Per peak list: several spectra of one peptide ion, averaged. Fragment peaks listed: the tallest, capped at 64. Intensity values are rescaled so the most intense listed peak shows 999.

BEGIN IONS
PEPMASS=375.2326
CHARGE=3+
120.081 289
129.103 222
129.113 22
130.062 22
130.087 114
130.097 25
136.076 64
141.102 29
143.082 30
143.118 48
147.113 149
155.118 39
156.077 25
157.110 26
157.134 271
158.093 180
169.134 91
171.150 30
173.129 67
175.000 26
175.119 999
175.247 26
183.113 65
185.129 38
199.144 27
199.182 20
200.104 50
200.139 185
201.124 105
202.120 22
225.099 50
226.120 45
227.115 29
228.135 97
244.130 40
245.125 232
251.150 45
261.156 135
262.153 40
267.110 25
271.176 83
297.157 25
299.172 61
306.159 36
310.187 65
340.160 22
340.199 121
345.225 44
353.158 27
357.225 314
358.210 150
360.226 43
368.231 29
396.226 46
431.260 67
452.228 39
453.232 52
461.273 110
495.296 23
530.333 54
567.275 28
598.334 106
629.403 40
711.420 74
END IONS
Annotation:
ion	m/z
y1-18	129.103
y1-17	130.087
b2	143.082
y1	147.113
b3	200.104
y2-17	244.130
y2	261.156
a4	271.176
b4	299.172
y3	360.226
a5	368.231
b5	396.226
y4	431.260
b6	495.296
y5	530.333
y6	629.403
Interpretation: AAGVPVVVAVNK
ID confidence: 0.99
Close rivals: none in contention
PTMs: none
Monoisotopic mass: 1122.6761 Da
Backbone bonds with an ion: 10 of 11

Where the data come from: Sample origin: Escherichia coli. Fragmentation: HCD.